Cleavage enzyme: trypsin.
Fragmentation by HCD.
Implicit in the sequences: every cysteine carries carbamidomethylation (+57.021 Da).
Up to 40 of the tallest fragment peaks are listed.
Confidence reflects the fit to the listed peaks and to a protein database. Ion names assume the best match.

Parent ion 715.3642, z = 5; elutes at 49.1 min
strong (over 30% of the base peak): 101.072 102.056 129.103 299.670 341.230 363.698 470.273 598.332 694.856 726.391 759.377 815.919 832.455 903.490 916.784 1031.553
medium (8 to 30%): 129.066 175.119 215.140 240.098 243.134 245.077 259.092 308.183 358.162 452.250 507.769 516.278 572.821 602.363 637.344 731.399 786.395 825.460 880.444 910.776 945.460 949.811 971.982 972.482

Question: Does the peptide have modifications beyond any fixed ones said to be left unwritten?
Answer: Modifications to report: none.

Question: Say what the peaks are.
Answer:
| m/z | ion |
|---|---|
| 101.072 | imm. Q |
| 102.056 | imm. E |
| 175.119 | y1 |
| 215.140 | internal LE-CO |
| 243.134 | internal LE |
| 245.077 | internal ED |
| 259.092 | internal EE |
| 299.670 | b5(2+) |
| 341.230 | b3 |
| 358.162 | internal VEE |
| 363.698 | b6(2+) |
| 452.250 | y8(2+) |
| 470.273 | b4 |
| 507.769 | y9-NH3(2+) |
| 516.278 | y9(2+) |
| 572.821 | y10(2+) |
| 598.332 | b5 |
| 602.363 | y5 |
| 637.344 | y11(2+) |
| 694.856 | y12(2+) |
| 726.391 | b6 |
| 759.377 | y13(2+) |
| 786.395 | b13(2+) |
| 815.919 | y14(2+) |
| 825.460 | b7 |
| 832.455 | y7 |
| 880.444 | y15(2+) |
| 903.490 | y8 |
| 916.784 | y23(3+) |
| 949.811 | y24(3+) |
| 971.982 | b16(2+) |
| 972.482 | b16(2+) 13C |
| 1031.553 | y9 |

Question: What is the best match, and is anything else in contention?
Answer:
1. RALEQQVEEMKTQLEELEDELQATEDAKLR	firm